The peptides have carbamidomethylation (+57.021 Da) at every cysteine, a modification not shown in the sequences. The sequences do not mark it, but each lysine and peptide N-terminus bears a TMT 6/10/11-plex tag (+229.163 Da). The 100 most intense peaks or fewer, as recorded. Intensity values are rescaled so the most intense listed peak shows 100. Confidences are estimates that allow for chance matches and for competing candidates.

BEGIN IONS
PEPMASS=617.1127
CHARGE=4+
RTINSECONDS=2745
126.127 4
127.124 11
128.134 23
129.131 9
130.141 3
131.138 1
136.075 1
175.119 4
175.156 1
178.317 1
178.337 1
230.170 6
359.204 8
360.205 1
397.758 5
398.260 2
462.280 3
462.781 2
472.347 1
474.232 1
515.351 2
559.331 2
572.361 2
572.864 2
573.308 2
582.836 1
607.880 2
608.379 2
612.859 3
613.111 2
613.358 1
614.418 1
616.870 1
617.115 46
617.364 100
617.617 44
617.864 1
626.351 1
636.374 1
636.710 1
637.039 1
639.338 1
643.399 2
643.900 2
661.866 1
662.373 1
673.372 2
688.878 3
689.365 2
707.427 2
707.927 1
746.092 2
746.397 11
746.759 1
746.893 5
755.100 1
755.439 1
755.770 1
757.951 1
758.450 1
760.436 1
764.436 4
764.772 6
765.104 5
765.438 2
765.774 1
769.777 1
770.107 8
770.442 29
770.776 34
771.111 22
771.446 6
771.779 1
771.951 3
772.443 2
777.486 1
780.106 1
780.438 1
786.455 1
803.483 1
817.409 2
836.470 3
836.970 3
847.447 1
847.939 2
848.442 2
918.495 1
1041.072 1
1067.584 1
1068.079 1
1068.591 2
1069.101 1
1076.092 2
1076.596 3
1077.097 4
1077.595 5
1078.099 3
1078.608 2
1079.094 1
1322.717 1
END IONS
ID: unidentified
Precursor neutral mass: 2464.422 Da

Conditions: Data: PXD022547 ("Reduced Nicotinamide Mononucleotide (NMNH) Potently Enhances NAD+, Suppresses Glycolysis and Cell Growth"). Organism: Homo sapiens. Sample details: material: cultured cells. Cleaved with trypsin. Spectra from Orbitrap Fusion Lumos, fragmentation method HCD.